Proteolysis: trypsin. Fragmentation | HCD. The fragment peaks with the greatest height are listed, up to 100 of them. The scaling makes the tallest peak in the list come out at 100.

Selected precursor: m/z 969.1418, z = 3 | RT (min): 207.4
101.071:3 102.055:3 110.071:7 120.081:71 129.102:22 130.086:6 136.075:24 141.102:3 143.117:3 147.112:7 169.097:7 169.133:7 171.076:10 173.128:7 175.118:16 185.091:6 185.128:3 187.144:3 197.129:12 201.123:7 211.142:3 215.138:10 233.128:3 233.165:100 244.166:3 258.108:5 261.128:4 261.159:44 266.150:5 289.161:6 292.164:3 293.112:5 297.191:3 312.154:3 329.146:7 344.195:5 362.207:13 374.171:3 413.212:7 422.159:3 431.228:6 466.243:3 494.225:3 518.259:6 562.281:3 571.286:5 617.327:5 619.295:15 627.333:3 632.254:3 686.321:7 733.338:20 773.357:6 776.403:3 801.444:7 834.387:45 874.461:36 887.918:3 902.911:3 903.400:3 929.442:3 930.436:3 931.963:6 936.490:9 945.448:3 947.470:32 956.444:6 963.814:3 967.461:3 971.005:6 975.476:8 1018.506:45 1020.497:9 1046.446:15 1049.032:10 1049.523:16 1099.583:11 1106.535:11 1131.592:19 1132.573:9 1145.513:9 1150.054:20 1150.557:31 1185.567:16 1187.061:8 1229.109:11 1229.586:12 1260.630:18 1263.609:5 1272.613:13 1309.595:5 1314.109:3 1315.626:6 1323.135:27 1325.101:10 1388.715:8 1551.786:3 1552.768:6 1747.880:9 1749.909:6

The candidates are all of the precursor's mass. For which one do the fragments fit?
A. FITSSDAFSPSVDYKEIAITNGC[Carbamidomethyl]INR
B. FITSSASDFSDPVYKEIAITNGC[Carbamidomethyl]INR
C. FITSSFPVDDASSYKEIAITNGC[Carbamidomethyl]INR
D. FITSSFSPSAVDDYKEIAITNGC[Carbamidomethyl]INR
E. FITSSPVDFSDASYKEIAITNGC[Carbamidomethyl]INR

Choice B (FITSSASDFSDPVYKEIAITNGC[Carbamidomethyl]INR). Counting the matched b and y ions gives 22 for A, 26 for B, 20 for C, 20 for D and 20 for E.

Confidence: almost certain
Fragment annotation:
a2: 233.165
immonium F: 120.081
y9: 1018.506
y7: 834.387
b2: 261.159
y15++: 874.461
y8: 947.470
y20++ isotope: 1150.557
y24++: 1323.135
immonium Y: 136.075
y20++: 1150.054
y6: 733.338
y10: 1131.592
y11: 1260.630
y1: 175.118
y21++: 1185.567
y5: 619.295
b3: 362.207
y23++: 1272.613
internal-PV: 197.129
y19++: 1106.535
y18++: 1049.032
internal-IT: 215.138
y12: 1388.715
y17++: 975.476
internal-PV-CO: 169.133
b9: 956.444
b4-H2O: 431.228
y2: 289.161
b5-H2O: 518.259
y16++: 931.963
y23-H2O++: 1263.609
b3-H2O: 344.195
internal-PVYKE: 617.327
internal-DPV: 312.154
internal-YK: 292.164
immonium E: 102.055
y13: 1551.786
internal-IA: 185.128
y8-NH3: 930.436
y24-H2O++: 1314.109
b16++: 887.918
y13++: 776.403
internal-IT-CO: 187.144
y4: 562.281